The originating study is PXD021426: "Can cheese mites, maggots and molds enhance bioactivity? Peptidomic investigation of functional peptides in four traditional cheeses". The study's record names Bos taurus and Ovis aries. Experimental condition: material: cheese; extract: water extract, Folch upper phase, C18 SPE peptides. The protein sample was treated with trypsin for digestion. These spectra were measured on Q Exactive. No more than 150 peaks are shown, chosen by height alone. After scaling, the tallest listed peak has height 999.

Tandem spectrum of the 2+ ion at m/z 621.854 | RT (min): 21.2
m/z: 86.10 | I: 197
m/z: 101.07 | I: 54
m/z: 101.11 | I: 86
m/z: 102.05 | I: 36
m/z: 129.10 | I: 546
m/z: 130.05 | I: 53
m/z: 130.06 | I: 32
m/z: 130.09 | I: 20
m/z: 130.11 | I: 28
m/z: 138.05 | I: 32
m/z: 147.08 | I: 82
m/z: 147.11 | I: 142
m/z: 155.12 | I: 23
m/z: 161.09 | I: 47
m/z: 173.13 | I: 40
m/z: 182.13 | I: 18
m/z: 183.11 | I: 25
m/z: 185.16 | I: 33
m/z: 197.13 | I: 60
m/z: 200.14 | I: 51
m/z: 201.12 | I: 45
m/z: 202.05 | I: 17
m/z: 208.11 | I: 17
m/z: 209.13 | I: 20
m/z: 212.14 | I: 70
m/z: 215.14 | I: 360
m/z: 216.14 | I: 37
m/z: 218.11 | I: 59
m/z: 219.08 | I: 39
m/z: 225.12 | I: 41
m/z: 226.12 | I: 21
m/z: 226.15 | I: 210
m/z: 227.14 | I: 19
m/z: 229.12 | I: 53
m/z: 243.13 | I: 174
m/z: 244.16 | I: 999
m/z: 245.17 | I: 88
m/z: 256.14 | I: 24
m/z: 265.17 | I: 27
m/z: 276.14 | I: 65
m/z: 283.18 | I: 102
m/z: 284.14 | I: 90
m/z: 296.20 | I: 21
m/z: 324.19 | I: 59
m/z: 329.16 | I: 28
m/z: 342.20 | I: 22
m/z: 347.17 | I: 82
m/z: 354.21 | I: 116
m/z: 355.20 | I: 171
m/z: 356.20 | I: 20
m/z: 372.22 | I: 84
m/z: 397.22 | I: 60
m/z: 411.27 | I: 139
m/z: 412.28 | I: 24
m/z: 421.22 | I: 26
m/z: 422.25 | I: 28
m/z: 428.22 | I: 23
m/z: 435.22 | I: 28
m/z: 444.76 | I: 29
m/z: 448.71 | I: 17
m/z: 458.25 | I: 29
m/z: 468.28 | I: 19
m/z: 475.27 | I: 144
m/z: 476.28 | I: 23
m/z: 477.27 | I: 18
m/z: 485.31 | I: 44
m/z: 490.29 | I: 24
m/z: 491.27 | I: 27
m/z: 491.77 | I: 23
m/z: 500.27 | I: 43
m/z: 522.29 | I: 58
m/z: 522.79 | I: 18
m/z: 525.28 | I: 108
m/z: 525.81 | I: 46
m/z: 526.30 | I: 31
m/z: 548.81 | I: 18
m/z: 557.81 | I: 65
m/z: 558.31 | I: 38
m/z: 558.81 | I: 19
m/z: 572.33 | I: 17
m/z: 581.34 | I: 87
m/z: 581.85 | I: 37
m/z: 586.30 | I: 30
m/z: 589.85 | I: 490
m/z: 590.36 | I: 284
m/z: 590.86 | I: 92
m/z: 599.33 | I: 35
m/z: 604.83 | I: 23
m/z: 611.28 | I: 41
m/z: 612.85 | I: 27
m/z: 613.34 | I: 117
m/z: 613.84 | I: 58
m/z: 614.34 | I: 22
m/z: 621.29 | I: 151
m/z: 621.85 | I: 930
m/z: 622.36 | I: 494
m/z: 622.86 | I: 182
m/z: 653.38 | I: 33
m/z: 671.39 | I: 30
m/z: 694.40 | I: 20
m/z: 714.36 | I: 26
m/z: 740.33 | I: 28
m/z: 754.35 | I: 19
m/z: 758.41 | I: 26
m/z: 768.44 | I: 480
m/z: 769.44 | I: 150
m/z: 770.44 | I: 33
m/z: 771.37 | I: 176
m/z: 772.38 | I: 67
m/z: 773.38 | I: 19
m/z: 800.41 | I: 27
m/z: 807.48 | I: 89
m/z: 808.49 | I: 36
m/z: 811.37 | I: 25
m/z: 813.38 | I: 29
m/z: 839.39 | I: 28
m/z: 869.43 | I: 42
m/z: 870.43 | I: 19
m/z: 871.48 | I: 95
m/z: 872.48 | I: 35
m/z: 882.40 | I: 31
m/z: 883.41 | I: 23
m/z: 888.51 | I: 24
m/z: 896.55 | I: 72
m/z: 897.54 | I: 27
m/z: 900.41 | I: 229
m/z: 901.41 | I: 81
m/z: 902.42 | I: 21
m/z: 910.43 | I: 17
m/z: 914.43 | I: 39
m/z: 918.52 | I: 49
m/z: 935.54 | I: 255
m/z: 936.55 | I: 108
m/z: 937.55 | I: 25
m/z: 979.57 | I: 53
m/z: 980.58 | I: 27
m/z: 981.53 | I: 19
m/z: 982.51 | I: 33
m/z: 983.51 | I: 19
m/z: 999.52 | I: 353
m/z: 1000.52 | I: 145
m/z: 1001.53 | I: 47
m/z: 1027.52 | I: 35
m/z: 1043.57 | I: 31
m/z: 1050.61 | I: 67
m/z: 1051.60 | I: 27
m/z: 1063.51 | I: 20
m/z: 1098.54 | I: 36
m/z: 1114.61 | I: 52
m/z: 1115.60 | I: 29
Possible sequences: {"KAM(ox)KPWIQPK": "confident, 99%"}
Calculated mass: 1241.6954 Da
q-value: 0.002
Protein: Alpha-S2-casein (CSN1S2, P02663)
Organism: Bos taurus
Precursor neutral mass: 1241.693 Da
Cleavage: one end was not made by the enzyme
Stretches of unproven order: none
Peak identities: 86.10: immonium L/I, 101.07: immonium Q, 101.11: a1, 129.10: y1-H2O, 130.09: y1-NH3, 147.11: y1, 182.13: b2-H2O, 183.11: b2-NH3, 200.14: b2, 226.15: y2-H2O, 227.14: y2-NH3, 244.16: y2, 245.17: y2 iso1, 283.18: b3-CH4SO, 329.16: b3-H2O, 347.17: b3, 354.21: y3-H2O, 355.20: y3-NH3, 356.20: y3-NH3 iso1, 372.22: y3, 397.22: PWI internal, 411.27: b4-CH4SO, 412.28: b4-CH4SO iso1, 428.22: WIQ internal, 458.25: b4-NH3, 468.28: y4-NH3, 475.27: b4, 476.28: b4 iso1, 485.31: y4, 490.29: y8-CH4SO++, 491.27: b8-H2O++, 500.27: b8++, 522.29: y8++, 522.79: y8++ iso1, 525.28: PWIQ internal, 525.81: y9-CH4SO++, 548.81: b9++, 557.81: y9++, 558.31: y9++ iso1, 558.81: y9++ iso2, 589.85: p-CH4SO++, 590.36: p-CH4SO++ iso1, 590.86: p-CH4SO++ iso2, 612.85: p-H2O++, 613.34: p-NH3++, 613.84: p-NH3++ iso1, 614.34: p-NH3++ iso2, 621.85: p++, 622.36: p++ iso1, 622.86: p++ iso2, 671.39: y5, 694.40: b6-CH4SO, 758.41: b6, 768.44: y6, 769.44: y6 iso1, 770.44: y6 iso2, 871.48: b7, 872.48: b7 iso1, 935.54: b8-CH4SO, 936.55: b8-CH4SO iso1, 937.55: b8-CH4SO iso2, 979.57: y8-CH4SO, 980.58: y8-CH4SO iso1, 981.53: b8-H2O, 982.51: b8-NH3, 983.51: b8-NH3 iso1, 1043.57: y8, 1050.61: y9-CH4SO, 1114.61: y9